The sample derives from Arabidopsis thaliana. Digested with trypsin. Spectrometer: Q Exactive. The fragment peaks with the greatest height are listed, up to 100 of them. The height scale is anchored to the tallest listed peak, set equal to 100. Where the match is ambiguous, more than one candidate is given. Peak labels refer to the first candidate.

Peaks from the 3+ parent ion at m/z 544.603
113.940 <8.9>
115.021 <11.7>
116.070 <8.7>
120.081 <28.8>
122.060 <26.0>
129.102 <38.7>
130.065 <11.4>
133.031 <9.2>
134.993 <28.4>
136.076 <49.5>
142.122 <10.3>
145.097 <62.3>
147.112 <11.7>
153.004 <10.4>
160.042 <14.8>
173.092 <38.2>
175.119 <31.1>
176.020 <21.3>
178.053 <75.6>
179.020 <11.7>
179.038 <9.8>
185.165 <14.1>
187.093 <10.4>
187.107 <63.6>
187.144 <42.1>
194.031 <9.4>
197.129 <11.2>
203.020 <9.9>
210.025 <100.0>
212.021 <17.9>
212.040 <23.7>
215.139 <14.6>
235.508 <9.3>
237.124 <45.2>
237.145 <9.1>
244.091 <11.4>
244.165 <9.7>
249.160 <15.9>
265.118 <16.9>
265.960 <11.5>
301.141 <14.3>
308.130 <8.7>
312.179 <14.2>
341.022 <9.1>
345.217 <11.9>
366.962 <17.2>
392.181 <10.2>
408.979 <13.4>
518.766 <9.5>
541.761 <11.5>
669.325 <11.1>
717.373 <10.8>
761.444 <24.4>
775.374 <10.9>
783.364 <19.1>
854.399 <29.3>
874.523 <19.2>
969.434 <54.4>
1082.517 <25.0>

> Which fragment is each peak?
{"y1": 175.119, "y2": 312.179, "y5": 669.325, "y6": 783.364, "y6++": 392.181, "y7": 854.399, "y8": 969.434, "y9": 1082.517, "y9++": 541.761, "b2": 173.092, "a2": 145.097, "Y immonium": 136.076}

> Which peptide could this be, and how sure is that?
1. TAITYIDANGNWHR - 99%